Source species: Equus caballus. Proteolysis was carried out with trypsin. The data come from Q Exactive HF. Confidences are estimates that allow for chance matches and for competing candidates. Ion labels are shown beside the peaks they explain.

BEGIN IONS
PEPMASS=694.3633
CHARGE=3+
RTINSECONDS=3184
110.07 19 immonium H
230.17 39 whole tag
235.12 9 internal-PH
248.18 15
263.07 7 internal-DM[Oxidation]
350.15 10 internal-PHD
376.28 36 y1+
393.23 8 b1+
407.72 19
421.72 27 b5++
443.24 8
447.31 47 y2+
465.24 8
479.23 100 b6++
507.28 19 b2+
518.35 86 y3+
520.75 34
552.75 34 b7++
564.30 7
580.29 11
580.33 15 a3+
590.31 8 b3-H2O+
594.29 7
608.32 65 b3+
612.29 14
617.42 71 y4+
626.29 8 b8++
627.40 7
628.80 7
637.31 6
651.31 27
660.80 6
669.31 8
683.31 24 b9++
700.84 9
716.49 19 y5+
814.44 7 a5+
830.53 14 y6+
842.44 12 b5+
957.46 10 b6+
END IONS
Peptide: [TMT6plex]-YNTPHDM[Oxidation]FNVVAAK[TMT6plex]
Reliability: 99%
Runners-up: none close
Mods: a TMT 6/10/11-plex tag on the N-terminus, oxidation on M7 and a TMT 6/10/11-plex tag on K14 | Monoisotopic mass: 2080.0817 Da | Explained intensity: 78% | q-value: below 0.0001 | Organism: Equus caballus | Neutral mass: 2080.068 Da | Stretches of unproven order: P4-H5